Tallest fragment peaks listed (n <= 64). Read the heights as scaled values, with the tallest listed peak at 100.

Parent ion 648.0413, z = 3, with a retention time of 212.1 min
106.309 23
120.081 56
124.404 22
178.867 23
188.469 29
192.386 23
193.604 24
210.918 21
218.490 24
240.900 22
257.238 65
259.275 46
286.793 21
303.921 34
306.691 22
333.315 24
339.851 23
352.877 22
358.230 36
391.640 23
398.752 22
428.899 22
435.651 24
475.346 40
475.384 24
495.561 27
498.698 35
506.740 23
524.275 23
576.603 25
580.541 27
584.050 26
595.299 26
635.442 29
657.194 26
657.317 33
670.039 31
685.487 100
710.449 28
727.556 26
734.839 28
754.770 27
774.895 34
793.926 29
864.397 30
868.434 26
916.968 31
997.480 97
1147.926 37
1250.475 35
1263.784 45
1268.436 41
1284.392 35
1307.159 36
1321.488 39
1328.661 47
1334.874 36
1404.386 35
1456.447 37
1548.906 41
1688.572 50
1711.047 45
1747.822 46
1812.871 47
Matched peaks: 475.346 is y2 +VK[TMT6plex] | 685.487 is y4 +PI | 358.230 is b1 +[TMT6plex]-Q | 868.434 is b5 | 997.480 is b6 +E | 120.081 is F immonium
Candidate sequences:
  [TMT6plex]-QFSFEEFIPIVK[TMT6plex] (very likely, 90%)
Modifications: a TMT 6/10/11-plex tag on the N-terminus and a TMT 6/10/11-plex tag on K12; Calculated monoisotopic mass: 1941.1017 Da; Backbone bonds with an ion: 5 of 11; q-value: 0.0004; Organism: Mytilus galloprovincialis; Precursor neutral mass: 1941.102 Da; Stretches of unproven order: F2-E5, F7-I8, P9-I10, V11-K12

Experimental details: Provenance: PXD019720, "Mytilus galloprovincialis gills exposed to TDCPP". Species: Mytilus galloprovincialis. Recorded for this sample: run type: fraction series; material: gills; mixed conditions: control, solvent control (acetone) and TDCPP 10 µg/L at 7 and 28 days; extract: high pH reversed-phase peptide fraction; fraction: fraction 7. The peptides result from digestion with trypsin. The measurements were made on LTQ Orbitrap Elite.